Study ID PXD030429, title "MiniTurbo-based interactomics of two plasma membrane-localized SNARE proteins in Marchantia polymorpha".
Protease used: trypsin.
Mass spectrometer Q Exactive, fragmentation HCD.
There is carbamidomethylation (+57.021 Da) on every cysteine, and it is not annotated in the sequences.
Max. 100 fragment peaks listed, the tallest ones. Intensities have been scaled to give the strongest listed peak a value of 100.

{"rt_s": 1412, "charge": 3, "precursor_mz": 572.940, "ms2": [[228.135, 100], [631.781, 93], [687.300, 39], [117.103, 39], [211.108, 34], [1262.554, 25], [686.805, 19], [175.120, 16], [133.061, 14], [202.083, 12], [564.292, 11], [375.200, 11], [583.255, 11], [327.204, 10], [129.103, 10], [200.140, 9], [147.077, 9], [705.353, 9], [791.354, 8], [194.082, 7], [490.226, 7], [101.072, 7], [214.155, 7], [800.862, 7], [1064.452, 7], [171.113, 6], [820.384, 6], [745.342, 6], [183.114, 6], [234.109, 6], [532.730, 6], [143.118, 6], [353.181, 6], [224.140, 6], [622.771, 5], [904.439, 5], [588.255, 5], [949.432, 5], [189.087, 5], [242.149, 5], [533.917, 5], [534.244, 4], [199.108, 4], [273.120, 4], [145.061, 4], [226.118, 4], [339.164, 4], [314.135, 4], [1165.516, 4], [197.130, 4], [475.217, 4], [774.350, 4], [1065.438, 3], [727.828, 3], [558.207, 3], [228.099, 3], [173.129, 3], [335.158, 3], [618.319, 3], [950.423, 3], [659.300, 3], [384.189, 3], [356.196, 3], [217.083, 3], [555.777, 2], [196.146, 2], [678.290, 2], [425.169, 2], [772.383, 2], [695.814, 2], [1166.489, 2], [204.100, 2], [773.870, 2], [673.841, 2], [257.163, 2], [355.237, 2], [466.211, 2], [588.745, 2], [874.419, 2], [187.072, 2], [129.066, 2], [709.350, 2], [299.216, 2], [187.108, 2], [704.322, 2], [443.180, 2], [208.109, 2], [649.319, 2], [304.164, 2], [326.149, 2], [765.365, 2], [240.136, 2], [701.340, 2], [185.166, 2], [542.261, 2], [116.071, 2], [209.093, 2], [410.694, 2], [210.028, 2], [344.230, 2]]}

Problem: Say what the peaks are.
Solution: 228.135 is b_2, 631.781 is y_11++, 687.300 is y_12-NH3++, 211.108 is b_2-NH3, 1262.554 is y_11, 686.805 is y_12-H2O++, 175.120 is y_1, 375.200 is y_3, 583.255 is y_10++, 327.204 is b_3, 200.140 is a_2, 705.353 is y_6, 490.226 is y_4, 101.072 is immonium Q, 800.862 is y_14-NH3++, 1064.452 is y_9, 171.113 is int. PT-CO, 820.384 is y_7, 745.342 is y_13++, 532.730 is y_9++, 353.181 is y_6++, 622.771 is y_11-H2O++, 949.432 is y_8, 189.087 is int. TD-CO, 199.108 is int. PT, 226.118 is int. QP, 314.135 is int. PTD, 475.217 is y_8++, 558.207 is int. PTDED, 618.319 is y_5, 356.196 is int. QVQ, 217.083 is int. TD, 695.814 is y_12++, 466.211 is y_8-H2O++, 187.072 is int. DA, 443.180 is int. PTDE, 304.164 is y_2, 410.694 is y_7++

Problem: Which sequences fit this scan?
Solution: VQVQPTDEDSKDAER (confidence 99%)